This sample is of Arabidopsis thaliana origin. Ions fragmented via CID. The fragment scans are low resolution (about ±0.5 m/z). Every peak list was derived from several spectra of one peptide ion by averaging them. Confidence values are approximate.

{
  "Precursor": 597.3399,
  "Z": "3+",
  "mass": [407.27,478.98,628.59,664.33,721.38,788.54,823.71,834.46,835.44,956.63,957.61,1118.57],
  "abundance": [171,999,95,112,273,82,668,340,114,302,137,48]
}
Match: [iTRAQ4plex]-FDQEGLPADLIK[iTRAQ4plex]R
Probability: 0.99
Chemical formula: C75[13C]6H132N20[15N]2O23 | From protein: Lipoxygenase 2, chloroplastic (LOX2, P38418) | Residues the ladder does not order: F1-D2, P7-A8, D9-R13
Assigned peaks:
- b_2, 407.27
- y_7^2, 478.98
- y_10^2, 628.59
- b_4, 664.33
- b_5, 721.38
- y_5, 788.54
- b_6, 834.46
- b_6 iso1, 835.44
- y_7, 956.63
- y_7 iso1, 957.61